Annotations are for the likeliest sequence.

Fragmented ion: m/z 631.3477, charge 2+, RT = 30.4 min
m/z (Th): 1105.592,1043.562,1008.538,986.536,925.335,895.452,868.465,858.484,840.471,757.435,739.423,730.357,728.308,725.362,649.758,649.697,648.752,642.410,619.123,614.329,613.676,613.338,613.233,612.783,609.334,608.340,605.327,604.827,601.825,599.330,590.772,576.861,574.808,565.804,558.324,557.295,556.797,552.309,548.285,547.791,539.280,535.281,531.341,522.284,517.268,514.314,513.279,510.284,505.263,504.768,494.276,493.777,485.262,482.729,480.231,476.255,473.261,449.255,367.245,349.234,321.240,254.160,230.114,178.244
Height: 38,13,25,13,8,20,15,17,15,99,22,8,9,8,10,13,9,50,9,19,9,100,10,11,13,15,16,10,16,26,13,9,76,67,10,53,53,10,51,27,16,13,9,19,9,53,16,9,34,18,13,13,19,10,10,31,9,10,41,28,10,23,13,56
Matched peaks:
230.114,int(TQ)
254.160,b2
349.234,b3-H2O
367.245,b3
485.262,b8-NH3++
493.777,b8++
494.276,b8++ 13C
504.768,y9++
505.263,y5
513.279,b9-H2O++
514.314,b4
522.284,b9++
556.797,b10-H2O++
557.295,b10-NH3++
565.804,b10++
642.410,b5
739.423,b6-H2O
757.435,b6
840.471,b7-H2O
858.484,b7
895.452,y8
986.536,b8
1008.538,y9
1043.562,b9
1105.592,y10
Peptide: RPIFKDTQGSL - 99%
Modified residues: none | Chemical formula: C56H92N16O17 | Calculated mass: 1260.6826 Da | Precursor error: -1.4 ppm | Matched intensity: 52% | Bond coverage: 10 of 10 | Measured neutral mass: 1260.681 Da

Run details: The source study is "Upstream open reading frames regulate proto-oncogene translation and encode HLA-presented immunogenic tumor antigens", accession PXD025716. Taxon: Homo sapiens. Experimental condition: material: CD34-enriched hematopoietic progenitor cells from mobilized blood; clinical group: benign (no hematological malignancy); extract: HLA class I peptides (W6/32 immunoaffinity); method: nano-LC-MS/MS, Orbitrap Fusion Lumos, CID, positive. Data were acquired on peptides that had not been treated with a protease. The method of fragmentation was CID.